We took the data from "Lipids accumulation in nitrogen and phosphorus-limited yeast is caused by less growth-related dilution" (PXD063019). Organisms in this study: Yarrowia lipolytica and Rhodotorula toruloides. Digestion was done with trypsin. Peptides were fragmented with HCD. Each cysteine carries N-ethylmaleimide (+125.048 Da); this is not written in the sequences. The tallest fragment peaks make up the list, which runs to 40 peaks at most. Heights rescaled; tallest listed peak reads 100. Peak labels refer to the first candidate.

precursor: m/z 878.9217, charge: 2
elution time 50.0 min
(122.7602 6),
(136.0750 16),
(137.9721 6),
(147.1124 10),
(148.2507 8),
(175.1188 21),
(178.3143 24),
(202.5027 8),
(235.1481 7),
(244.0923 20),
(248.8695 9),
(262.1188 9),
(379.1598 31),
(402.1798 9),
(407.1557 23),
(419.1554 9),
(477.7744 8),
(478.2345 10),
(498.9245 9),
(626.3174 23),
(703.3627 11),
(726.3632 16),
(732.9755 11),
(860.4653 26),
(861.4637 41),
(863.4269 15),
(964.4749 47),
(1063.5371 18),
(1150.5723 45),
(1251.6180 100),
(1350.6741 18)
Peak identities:
y11 1251.6180
y8 964.4749
y10 1150.5723
a4 379.1598
y11^2 626.3174
b4 407.1557
b3 244.0923
y9 1063.5371
y12 1350.6741
Y immonium 136.0750
y6 726.3632
y7 863.4269
y1 147.1124
internal THY 402.1798
Sequence: AGDYVTSVTHYSESIK (confident, 99%)
Formula: C77H117N19O28
Calculated monoisotopic mass: 1755.8315 Da
Precursor error: -1.5 ppm
Explained intensity: 64%
Bonds covered: 9 of 15
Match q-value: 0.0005
Measured neutral mass: 1755.829 Da